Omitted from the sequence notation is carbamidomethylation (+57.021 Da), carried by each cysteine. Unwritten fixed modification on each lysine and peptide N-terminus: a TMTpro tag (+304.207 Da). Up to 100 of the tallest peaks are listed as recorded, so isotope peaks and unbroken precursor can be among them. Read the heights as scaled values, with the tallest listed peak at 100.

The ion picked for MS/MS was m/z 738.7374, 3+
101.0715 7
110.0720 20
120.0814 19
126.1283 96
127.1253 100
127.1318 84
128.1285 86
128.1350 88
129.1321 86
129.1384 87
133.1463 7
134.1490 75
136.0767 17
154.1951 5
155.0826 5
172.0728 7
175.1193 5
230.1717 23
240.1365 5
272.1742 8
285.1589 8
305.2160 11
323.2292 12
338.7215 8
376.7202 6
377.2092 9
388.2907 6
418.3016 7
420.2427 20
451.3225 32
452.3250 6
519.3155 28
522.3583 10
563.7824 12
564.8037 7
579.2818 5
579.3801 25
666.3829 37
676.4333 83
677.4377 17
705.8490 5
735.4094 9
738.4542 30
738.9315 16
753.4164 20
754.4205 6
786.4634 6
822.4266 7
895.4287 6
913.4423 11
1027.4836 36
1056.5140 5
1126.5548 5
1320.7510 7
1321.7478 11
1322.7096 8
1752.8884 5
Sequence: DVFSCNVGNLQPGAK - firm
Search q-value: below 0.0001 | Order not shown by the fragments: G8-Q11
Marked peaks:
- 451.32: y1
- 522.36: y2
- 579.38: y3
- 676.43: y4
- 338.72: y4²⁺
- 420.24: b1
- 519.32: b2
- 666.38: b3
- 753.42: b4
- 913.44: b5
- 1027.48: b6
- 1126.55: b7
- 735.41: b4-H2O
- 895.43: b5-H2O
- 155.08: int(PG)
- 172.07: int(GN)
- 285.16: int(GNL)
- 101.07: Q immonium
- 120.08: F immonium
- 305.22: whole tag
- 126.13: tag reporter
- 127.13: tag reporter
- 127.13: tag reporter
- 128.13: tag reporter
- 128.14: tag reporter
- 129.13: tag reporter
- 129.14: tag reporter
- 133.15: tag reporter
- 134.15: tag reporter
- 452.33: y1 13C
- 677.44: y4 13C
- 754.42: b4 13C

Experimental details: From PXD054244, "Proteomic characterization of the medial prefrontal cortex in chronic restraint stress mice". The sample was obtained from Mus musculus. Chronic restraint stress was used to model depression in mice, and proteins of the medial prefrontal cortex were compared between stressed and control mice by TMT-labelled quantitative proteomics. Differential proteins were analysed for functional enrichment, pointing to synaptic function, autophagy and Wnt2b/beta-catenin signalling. Experimental condition: material: medial prefrontal cortex. Cleavage enzyme: trypsin. What were the spectra measured on? Orbitrap Fusion Lumos.